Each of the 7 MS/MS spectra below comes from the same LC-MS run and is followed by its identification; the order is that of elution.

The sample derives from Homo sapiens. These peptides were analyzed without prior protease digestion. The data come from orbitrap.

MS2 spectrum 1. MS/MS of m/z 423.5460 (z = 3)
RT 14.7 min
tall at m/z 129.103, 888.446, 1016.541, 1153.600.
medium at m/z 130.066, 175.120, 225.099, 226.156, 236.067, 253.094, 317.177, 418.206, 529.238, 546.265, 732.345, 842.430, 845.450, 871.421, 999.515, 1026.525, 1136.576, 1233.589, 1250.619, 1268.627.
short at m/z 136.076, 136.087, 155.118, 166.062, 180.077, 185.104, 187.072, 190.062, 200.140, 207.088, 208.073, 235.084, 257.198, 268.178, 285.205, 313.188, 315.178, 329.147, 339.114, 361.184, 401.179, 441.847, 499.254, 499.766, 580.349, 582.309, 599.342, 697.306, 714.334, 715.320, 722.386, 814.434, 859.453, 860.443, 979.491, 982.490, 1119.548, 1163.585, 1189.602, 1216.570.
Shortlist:
- DHKRWQGGER (confidence 99%)
Modifications: none; Protein: Scaffold attachment factor B1 (SAFB, Q15424); Neutral mass: 1267.616 Da; Residues whose order the peaks leave open: G8-E9
Ion assignments: 1016.541 [y8] | 1153.600 [y9] | 888.446 [y7] | 999.515 [y8-NH3] | 418.206 [y4] | 253.094 [b2] | 732.345 [y6] | 175.120 [y1] | 1136.576 [y9-NH3] | 225.099 [a2] | 871.421 [y7-NH3] | 529.238 [y5-NH3] | 1268.627 [p] | 546.265 [y5] | 235.084 [b2-H2O] | 401.179 [y4-NH3] | 361.184 [y3] | 499.766 [y8-H2O++] | 599.342 [internal KRWQ] | 714.334 [y6-H2O] | 285.205 [internal KR] | 715.320 [y6-NH3] | 187.072 [internal GE]

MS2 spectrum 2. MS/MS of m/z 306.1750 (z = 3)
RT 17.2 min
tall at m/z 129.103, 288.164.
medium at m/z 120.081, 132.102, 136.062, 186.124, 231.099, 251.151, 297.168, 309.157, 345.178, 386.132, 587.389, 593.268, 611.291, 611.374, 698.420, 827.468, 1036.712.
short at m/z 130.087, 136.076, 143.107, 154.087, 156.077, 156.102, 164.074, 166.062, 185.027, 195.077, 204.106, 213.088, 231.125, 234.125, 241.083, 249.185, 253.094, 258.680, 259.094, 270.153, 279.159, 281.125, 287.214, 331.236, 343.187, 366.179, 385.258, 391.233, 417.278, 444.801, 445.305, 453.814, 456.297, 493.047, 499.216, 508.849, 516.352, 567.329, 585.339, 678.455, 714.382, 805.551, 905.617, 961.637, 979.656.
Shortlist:
- AEEAGKKAL (confidence 90%)
Modifications: none; Protein: Sterol carrier protein 2 (SCP2, P22307); Neutral mass: 915.503 Da; Residues whose order the peaks leave open: A1-E3, G5-K6
Ion assignments: 132.102 [y1] | 587.389 [y6] | 827.468 [y8-H2O] | 698.420 [y7-H2O] | 714.382 [b7] | 331.236 [y3] | 516.352 [y5] | 258.680 [y5++]

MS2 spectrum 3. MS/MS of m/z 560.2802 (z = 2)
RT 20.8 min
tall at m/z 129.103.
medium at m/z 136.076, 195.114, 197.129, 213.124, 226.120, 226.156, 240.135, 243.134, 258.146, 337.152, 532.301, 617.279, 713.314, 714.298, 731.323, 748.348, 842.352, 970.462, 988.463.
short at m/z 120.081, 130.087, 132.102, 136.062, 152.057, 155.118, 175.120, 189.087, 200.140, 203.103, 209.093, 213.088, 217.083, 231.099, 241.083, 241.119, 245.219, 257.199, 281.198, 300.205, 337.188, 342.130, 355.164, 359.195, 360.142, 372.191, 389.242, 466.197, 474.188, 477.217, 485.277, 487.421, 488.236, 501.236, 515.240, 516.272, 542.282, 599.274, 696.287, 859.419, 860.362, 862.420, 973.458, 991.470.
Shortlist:
- KETEENKEL (confidence 99%)
Modifications: none; Protein: SWI/SNF complex subunit SMARCC1 (SMARCC1, Q92922); Neutral mass: 1118.546 Da; Residues whose order the peaks leave open: none
Ion assignments: 731.323 [b6] | 243.134 [y2-H2O] | 240.135 [b2-H2O] | 714.298 [b6-NH3] | 713.314 [b6-H2O] | 617.279 [b5] | 988.463 [b8] | 258.146 [b2] | 859.419 [b7] | 389.242 [y3] | 862.420 [y7] | 485.277 [y4-H2O] | 360.142 [internal ETE] | 488.236 [b4] | 132.102 [y1] | 342.130 [internal ETE-H2O] | 241.119 [b2-NH3] | 991.470 [y8] | 359.195 [b3] | 501.236 [internal EENK] | 599.274 [b5-H2O] | 372.191 [internal ENK] | 474.188 [internal TEEN] | 973.458 [y8-H2O]

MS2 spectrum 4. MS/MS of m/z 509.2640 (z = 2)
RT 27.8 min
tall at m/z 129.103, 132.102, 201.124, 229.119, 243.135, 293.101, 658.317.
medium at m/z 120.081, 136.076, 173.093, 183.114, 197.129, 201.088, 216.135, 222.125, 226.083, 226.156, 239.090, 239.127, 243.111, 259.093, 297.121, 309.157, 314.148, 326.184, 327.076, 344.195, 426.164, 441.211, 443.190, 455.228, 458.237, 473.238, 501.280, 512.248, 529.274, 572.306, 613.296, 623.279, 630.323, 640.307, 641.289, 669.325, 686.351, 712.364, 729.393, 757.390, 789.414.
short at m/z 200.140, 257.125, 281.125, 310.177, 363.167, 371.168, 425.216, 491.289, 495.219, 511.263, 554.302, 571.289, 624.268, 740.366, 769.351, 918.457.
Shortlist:
- VESKQNAEL (confidence 95%)
Modifications: none; Protein: Ribosome-binding protein 1 (RRBP1, Q9P2E9); Neutral mass: 1016.513 Da; Residues whose order the peaks leave open: S3-Q5
Ion assignments: 201.124 [a2] | 132.102 [y1] | 229.119 [b2] | 243.135 [y2-H2O] | 789.414 [y7] | 757.390 [b7] | 686.351 [b6] | 669.325 [b6-NH3] | 344.195 [internal SKQ] | 729.393 [a7] | 572.306 [b5] | 314.148 [internal QNA] | 443.190 [internal QNAE] | 458.237 [internal SKQN] | 326.184 [internal SKQ-H2O] | 473.238 [internal ESKQ] | 554.302 [b5-H2O] | 918.457 [y8] | 740.366 [b7-NH3]

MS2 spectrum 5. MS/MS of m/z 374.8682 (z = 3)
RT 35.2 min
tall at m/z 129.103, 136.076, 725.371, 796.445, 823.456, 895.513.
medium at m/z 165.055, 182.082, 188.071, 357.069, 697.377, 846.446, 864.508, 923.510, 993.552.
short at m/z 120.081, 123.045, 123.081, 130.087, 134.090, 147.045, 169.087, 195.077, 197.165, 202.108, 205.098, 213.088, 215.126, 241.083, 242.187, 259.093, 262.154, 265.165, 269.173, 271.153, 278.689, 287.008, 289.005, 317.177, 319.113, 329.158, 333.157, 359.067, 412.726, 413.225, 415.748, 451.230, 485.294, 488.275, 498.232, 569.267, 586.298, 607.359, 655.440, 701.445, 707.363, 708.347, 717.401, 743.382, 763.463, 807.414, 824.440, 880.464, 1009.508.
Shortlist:
- EETRARVVY (confidence 99%)
Modifications: none; Protein: Homeobox and leucine zipper protein Homez (HOMEZ, Q8IX15); Neutral mass: 1121.583 Da; Residues whose order the peaks leave open: A5-R6
Ion assignments: 725.371 [b6-H2O] | 136.076 [Imm-Y] | 182.082 [y1] | 864.508 [y7] | 923.510 [b8-H2O] | 993.552 [y8] | 743.382 [b6] | 763.463 [y6] | 569.267 [b5-H2O] | 485.294 [internal TRAR] | 607.359 [y5] | 412.726 [b7-H2O++] | 241.083 [b2-H2O] | 488.275 [y8-H2O++] | 824.440 [b7-H2O] | 498.232 [b4-H2O] | 259.093 [b2]

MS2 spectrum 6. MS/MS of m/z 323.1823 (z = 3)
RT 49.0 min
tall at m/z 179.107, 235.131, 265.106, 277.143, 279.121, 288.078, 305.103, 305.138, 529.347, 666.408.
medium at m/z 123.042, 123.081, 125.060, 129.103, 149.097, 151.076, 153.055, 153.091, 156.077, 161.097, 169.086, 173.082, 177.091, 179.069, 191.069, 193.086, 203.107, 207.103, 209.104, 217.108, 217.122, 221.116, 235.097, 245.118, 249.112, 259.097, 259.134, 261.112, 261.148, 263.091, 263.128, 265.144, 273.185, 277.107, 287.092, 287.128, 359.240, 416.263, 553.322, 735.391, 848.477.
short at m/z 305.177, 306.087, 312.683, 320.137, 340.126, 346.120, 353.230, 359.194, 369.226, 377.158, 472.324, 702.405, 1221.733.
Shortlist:
- TEAHGLARL (confidence 90%)
Modifications: none; Protein: Chondroitin sulfate synthase 2 (CHPF, Q8IZ52); Neutral mass: 966.525 Da; Residues whose order the peaks leave open: T1-E2, A7-L9
Ion assignments: 529.347 [y5] | 666.408 [y6] | 203.107 [a2] | 848.477 [y8-H2O] | 359.240 [y3] | 472.324 [y4] | 369.226 [y7++]

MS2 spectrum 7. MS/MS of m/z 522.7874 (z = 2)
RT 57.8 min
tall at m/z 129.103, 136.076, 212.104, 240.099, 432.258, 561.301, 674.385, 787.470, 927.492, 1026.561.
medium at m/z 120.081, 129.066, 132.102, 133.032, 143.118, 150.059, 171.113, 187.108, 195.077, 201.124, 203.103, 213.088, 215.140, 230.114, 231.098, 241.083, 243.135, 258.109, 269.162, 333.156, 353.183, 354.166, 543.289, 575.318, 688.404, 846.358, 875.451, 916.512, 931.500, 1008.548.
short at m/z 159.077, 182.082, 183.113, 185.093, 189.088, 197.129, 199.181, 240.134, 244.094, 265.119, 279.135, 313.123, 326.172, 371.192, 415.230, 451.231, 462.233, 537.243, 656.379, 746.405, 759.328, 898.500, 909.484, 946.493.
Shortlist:
- QEILERTGV (confidence 99%)
Modifications: none; Protein: Vigilin (HDLBP, Q00341); Neutral mass: 1043.560 Da; Residues whose order the peaks leave open: R6-G8
Ion assignments: 674.385 [y6] | 787.470 [y7] | 561.301 [y5] | 240.099 [b2-H2O] | 927.492 [b8] | 432.258 [y4] | 916.512 [y8] | 230.114 [a2] | 258.109 [b2] | 241.083 [b2-NH3] | 543.289 [y5-H2O] | 353.183 [b3-H2O] | 243.135 [internal EI] | 215.140 [internal EI-CO] | 354.166 [b3-NH3] | 159.077 [internal TG] | 909.484 [b8-H2O] | 898.500 [y8-H2O] | 415.230 [y4-NH3] | 371.192 [b3] | 656.379 [y6-H2O]